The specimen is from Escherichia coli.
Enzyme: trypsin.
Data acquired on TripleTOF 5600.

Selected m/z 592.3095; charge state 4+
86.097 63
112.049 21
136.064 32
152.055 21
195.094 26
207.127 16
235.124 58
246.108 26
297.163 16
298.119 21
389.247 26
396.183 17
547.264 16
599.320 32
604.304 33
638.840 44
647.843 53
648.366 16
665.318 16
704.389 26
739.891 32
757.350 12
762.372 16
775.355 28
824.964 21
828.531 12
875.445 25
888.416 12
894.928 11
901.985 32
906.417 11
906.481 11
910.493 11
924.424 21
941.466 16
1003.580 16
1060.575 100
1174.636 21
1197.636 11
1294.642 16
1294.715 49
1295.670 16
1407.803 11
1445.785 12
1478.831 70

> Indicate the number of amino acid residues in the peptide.
Residue count: 23.

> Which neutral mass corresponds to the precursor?
2365.209 Da. Working: subtract the proton mass 1.00728 from the m/z, then multiply by 4.

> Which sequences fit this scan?
MGSTGIGNGIAIPHGKLEEDTLR
Confidence: 99%
Alternative assignments: none found

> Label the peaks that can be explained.
86.097 [imm L/I] | 246.108 [int(GST)] | 389.247 [y3] | 547.264 [b6] | 599.320 [y10 2+] | 638.840 [y11-H2O 2+] | 647.843 [y11 2+] | 704.389 [y12 2+] | 739.891 [y13 2+] | 757.350 [b9-H2O] | 762.372 [y6] | 775.355 [b9] | 824.964 [y15 2+] | 875.445 [y7] | 888.416 [b10] | 901.985 [y17-NH3 2+] | 910.493 [y17 2+] | 941.466 [b11-H2O] | 1060.575 [y9] | 1197.636 [y10] | 1478.831 [y13]